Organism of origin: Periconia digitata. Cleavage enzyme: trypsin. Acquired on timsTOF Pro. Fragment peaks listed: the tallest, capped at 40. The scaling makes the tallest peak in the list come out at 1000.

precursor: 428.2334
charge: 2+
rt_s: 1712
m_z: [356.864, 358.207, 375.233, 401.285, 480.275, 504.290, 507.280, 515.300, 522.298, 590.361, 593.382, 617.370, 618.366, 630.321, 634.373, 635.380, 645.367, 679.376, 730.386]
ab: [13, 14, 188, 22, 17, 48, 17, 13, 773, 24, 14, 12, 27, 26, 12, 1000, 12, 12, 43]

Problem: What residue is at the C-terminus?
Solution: R, arginine.

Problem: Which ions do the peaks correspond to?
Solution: 375.23 [y3]; 522.30 [y4]; 635.38 [y5]; 358.21 [y3-NH3]; 504.29 [y4-H2O]; 617.37 [y5-H2O]; 618.37 [y5-NH3]

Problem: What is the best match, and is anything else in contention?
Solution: GYIFSIR
Confidence: 0.98

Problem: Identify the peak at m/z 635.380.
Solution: m/z 635.380 is identified as y5, representing the last 5 residues (IFSIR), charge 1+.

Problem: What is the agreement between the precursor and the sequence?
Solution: Since the calculated m/z is 428.2398, the error works out to -14.9 ppm.